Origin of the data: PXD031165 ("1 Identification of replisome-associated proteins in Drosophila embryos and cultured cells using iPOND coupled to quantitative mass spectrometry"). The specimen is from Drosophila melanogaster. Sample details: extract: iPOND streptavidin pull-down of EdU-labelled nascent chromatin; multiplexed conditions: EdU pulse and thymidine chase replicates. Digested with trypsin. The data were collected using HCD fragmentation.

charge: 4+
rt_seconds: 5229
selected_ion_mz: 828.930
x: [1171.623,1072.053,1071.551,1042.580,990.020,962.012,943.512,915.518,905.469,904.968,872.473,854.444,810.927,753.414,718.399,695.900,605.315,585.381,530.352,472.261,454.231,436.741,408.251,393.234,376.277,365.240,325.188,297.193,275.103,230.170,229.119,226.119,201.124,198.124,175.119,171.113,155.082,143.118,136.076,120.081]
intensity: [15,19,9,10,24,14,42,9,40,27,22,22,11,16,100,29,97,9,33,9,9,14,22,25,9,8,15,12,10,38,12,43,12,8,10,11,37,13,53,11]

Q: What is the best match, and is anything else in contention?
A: (tmt)-YPDIPGAVEYGITSDDLFSLDREPGK(tmt) [very high, 99%]

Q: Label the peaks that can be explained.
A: 376.28 y1; 530.35 y3; 408.25 y5 2+; 695.90 y10 2+; 753.41 y11 2+; 810.93 y12 2+; 854.44 y13 2+; 904.97 y14 2+; 990.02 y16 2+; 1071.55 y17 2+; 393.23 b1; 605.32 b3; 718.40 b4; 872.47 b6; 943.51 b7; 1042.58 b8; 1171.62 b9; 365.24 a1; 915.52 a7; 143.12 internal-AV-CO; 155.08 internal-PG; 171.11 internal-AV; 201.12 internal-SL; 226.12 internal-PGA; 229.12 internal-DI; 325.19 internal-PGAV; 454.23 internal-PGAVE; 120.08 Imm-F; 136.08 Imm-Y; 230.17 whole tag; 905.47 y14 2+ isotope; 1072.05 y17 2+ isotope